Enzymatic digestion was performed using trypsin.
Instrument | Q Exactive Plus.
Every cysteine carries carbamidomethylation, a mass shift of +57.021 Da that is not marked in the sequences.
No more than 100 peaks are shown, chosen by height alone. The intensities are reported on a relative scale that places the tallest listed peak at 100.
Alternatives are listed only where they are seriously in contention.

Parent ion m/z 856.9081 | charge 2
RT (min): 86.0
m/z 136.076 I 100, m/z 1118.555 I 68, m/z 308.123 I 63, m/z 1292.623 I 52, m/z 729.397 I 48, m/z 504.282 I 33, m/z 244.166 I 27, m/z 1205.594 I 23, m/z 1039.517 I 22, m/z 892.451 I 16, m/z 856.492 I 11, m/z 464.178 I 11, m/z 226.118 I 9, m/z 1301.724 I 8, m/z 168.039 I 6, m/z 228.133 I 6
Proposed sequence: SGYLSSPEYPQPYPK
Reliability: very strong, 99%
Also possible: nothing close
Calculated monoisotopic mass: 1711.8094 Da
Error: -4.5 ppm
Share of listed intensity explained: 87%
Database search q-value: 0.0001
Residues whose order the peaks leave open: S1-Y3, P7-E8, P10-Q11, P12-Y13, P14-K15
Peak identities: immonium Y (136.076); int PQ (226.118); y2 (244.166); b3 (308.123); y4 (504.282); y6 (729.397); y7 (892.451); y9 (1118.555); y10 (1205.594); y11 (1292.623)